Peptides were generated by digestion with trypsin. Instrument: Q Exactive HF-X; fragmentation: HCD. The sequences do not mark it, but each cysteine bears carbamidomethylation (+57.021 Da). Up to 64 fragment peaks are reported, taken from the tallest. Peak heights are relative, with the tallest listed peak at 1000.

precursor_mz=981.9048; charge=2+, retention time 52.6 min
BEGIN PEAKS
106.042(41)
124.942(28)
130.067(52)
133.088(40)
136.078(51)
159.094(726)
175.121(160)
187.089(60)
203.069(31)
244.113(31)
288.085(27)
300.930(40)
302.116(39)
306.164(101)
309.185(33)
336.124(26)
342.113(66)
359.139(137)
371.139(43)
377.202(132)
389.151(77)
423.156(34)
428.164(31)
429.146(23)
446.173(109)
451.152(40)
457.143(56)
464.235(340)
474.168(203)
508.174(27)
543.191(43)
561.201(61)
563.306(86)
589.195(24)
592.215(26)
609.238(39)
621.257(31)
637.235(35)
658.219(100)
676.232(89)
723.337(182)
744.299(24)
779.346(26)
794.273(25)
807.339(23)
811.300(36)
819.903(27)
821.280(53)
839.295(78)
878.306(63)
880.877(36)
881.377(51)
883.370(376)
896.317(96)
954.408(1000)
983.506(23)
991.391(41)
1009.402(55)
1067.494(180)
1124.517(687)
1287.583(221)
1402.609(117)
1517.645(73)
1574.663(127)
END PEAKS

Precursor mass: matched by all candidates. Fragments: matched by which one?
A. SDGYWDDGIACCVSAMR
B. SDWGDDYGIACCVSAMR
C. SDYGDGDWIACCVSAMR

B
Matched b and y fragment ions: 17 for A, 23 for B and 14 for C.

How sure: firm, 99%
Annotated peaks:
136.078,imm Y
159.094,imm W
175.121,y1
203.069,b2
244.113,internal WG
288.085,internal GDD
302.116,internal DW
306.164,y2
336.124,internal DYG
359.139,internal DWG
371.139,b3-H2O
377.202,y3
389.151,b3
428.164,b4-H2O
446.173,b4
451.152,internal GDDY
464.235,y4
474.168,internal DWGD
543.191,b5-H2O
561.201,b5
563.306,y5
658.219,b6-H2O
676.232,b6
723.337,y6
811.300,a7
821.280,b7-H2O
839.295,b7
878.306,b8-H2O
880.877,y15++
881.377,y15++ 13C
883.370,y7
896.317,b8
954.408,y8
991.391,b9-H2O
1009.402,b9
1067.494,y9
1124.517,y10
1287.583,y11
1402.609,y12
1517.645,y13
1574.663,y14